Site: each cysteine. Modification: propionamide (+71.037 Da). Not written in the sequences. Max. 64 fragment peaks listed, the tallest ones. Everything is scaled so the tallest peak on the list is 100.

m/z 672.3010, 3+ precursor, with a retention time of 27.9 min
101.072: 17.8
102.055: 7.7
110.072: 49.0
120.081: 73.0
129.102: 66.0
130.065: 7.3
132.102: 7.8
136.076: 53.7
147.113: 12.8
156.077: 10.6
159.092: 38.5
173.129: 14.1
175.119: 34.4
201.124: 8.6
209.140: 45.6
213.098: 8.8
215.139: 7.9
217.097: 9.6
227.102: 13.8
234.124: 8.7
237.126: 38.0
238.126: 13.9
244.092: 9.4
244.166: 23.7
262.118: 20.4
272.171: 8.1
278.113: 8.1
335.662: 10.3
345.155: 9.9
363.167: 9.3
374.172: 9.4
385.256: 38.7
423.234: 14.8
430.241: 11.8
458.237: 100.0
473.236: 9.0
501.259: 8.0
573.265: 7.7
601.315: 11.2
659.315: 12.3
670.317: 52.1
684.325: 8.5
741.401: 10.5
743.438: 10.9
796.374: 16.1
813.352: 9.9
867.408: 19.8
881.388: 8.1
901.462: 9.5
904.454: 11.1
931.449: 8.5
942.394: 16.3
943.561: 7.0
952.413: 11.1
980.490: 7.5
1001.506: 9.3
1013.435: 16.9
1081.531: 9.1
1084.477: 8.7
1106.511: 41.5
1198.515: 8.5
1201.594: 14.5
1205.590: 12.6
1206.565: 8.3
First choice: TVSHMQEEAANFPDPADR
ID confidence: 0.99
Runners-up: none found
Calculated monoisotopic mass: 2013.8851 Da
Matched intensity: 36%
Bonds covered: 10 of 17
Peak identities: y1+ (175.119) | y4+ (458.237) | y5+ (573.265) | y6+ (670.317) | y6++ (335.662) | b2+ (201.124) | b7+ (813.352) | b8+ (942.394) | b9+ (1013.435) | b10+ (1084.477) | b11+ (1198.515) | a2+ (173.129) | Imm-Q (101.072) | Imm-E (102.055) | Imm-H (110.072) | Imm-F (120.081)

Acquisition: Digestion protease: trypsin. MS/MS acquired on Q Exactive.